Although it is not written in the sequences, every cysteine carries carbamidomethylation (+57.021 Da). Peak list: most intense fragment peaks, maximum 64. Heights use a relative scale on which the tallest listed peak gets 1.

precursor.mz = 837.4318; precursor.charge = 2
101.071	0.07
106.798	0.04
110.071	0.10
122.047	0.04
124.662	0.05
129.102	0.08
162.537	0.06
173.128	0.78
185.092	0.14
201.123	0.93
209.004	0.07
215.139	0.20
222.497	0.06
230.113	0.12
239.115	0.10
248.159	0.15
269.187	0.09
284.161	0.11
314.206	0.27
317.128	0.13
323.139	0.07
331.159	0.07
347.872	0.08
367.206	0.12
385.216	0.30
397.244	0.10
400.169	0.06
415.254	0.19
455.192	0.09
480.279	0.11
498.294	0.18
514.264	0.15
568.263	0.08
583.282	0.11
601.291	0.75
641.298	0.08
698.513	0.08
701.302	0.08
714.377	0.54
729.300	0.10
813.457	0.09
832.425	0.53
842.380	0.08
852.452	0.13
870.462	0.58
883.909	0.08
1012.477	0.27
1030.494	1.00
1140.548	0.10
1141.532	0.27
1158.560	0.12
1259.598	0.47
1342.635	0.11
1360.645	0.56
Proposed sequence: SLLTTQCGVISEHTK (confidence 0.99)
PTMs: only the fixed ones; Matched intensity: 80%; Bond coverage: 11 of 14; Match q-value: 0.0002; Precursor neutral mass: 1672.849 Da
Annotation: 248.16 [y2]; 385.22 [y3]; 514.26 [y4]; 601.29 [y5]; 714.38 [y6]; 870.46 [y8]; 1030.49 [y9]; 1158.56 [y10]; 1259.60 [y11]; 1360.65 [y12]; 201.12 [b2]; 314.21 [b3]; 415.25 [b4]; 129.10 [y1-18]; 367.21 [y3-18]; 583.28 [y5-18]; 852.45 [y8-18]; 1012.48 [y9-18]; 1140.55 [y10-18]; 1141.53 [y10-17]; 1342.64 [y12-18]; 397.24 [b4-18]; 498.29 [b5-18]; 173.13 [a2]; 215.14 [LT internal]; 230.11 [TQ internal]; 239.12 [HT internal]; 317.13 [CGV internal]; 331.16 [TTQ internal]; 101.07 [Imm-Q]; 110.07 [Imm-H]

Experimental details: Proteins were subjected to digestion with trypsin. Which instrument? Orbitrap Fusion Lumos.